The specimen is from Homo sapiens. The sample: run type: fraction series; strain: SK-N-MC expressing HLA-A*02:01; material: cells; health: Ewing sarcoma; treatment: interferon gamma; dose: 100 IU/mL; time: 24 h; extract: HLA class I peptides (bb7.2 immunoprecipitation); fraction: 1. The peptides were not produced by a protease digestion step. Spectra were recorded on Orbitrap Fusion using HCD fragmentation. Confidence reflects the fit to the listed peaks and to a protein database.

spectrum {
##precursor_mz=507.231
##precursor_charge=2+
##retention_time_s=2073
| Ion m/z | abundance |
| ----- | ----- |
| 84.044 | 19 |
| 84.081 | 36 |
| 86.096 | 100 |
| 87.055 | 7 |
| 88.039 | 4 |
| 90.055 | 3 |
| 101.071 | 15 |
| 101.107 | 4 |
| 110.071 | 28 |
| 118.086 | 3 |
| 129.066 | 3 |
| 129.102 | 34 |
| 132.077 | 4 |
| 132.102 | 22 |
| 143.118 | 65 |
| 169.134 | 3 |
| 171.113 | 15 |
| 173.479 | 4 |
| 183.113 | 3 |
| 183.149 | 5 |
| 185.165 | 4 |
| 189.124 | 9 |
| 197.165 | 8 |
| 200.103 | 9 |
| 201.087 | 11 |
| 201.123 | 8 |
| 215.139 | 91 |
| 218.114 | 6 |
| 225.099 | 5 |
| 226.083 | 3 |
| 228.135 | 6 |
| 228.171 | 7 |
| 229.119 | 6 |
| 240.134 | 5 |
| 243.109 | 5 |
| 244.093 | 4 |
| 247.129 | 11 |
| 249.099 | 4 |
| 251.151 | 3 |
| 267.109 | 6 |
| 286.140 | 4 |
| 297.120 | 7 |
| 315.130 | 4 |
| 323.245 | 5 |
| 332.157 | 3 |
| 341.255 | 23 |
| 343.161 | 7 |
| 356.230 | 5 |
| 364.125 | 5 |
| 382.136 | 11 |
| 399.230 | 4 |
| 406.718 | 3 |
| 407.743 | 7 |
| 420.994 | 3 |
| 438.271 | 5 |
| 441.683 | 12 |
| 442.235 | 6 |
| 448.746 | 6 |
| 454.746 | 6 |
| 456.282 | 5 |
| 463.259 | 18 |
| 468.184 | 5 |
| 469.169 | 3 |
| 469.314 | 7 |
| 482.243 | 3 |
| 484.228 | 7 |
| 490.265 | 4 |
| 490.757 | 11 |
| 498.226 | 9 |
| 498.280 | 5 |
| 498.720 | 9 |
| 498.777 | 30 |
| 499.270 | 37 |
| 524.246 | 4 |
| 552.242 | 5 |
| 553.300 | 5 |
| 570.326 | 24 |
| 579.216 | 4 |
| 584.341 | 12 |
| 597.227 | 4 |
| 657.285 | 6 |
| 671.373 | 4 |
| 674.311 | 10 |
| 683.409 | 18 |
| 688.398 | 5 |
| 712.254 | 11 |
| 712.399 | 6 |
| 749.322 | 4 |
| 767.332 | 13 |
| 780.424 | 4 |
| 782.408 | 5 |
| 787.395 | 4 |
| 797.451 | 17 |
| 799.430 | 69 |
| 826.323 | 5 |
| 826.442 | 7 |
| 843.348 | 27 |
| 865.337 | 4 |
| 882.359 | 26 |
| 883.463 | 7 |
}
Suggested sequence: GLDEHSQDL
Probability: 0.98
Close rivals: -
Mods: none | Chemical formula: C41H64N12O18 | Calculated monoisotopic mass: 1012.4462 Da | Bond coverage: 5 of 8 | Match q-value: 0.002 | Protein: DNA dC->dU-editing enzyme APOBEC-3G (APOBEC3G, Q9HC16) | Protein positions: 363-371 | Order not fixed by the main ion series: G1-L2, E4-H5, S6-Q7
Annotation:
mz,ion
84.044,immonium E-H2O
86.096,immonium L/I
88.039,immonium D
101.071,immonium Q
110.071,immonium H
132.102,y1
143.118,a2
171.113,b2
229.119,y2-H2O
247.129,y2
286.140,b3
364.125,int. DEH-H2O
382.136,int. DEH
441.683,b8++
468.184,int. HSQD
469.169,int. DEHS
498.226,precursor-H2O++
498.720,precursor-NH3++
524.246,a5
552.242,b5
749.322,b7-H2O
767.332,b7
826.323,y7-NH3
843.348,y7
865.337,b8-NH3
882.359,b8
Likely also present: KVIDQQNGL, charge 2, m/z 507.78; its peaks: y2 189.124, b2 228.171, b3 341.255, b4 456.282, b5 584.341, y6 674.311, b6 712.399, y7 787.395, b7 826.442, b8 883.463